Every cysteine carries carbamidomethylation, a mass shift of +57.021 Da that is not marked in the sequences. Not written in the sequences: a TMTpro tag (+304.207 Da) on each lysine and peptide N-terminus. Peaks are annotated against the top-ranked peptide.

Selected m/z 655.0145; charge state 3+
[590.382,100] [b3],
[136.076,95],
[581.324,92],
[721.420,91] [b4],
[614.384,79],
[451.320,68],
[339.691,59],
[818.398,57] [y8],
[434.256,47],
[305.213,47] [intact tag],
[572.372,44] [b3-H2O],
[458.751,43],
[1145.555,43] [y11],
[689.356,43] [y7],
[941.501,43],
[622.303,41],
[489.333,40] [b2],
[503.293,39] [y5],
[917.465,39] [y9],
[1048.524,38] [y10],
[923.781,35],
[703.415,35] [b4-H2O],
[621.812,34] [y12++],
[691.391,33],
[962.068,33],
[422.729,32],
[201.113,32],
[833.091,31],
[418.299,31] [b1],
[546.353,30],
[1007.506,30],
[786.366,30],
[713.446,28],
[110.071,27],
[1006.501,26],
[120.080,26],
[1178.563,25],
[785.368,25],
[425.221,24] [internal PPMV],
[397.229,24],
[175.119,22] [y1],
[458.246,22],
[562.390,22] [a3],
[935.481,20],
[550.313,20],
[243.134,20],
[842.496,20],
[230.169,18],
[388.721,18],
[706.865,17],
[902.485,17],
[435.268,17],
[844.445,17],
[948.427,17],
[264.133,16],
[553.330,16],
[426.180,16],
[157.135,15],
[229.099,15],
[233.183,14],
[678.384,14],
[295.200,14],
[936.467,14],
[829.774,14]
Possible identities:
- LATMPPMVEGEGLASR, 99%
Precursor mass error: -1.1 ppm
Share of listed intensity explained: 35%
Source protein: Ankyrin-2 (ANK2, Q01484)
Order not shown by the fragments: G10-E11, G12-S15

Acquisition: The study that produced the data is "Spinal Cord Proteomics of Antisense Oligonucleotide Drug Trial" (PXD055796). The sample under study is from Homo sapiens. Peptides were generated by digestion with trypsin. The measurements used Orbitrap Astral as the mass spectrometer and HCD for fragmentation.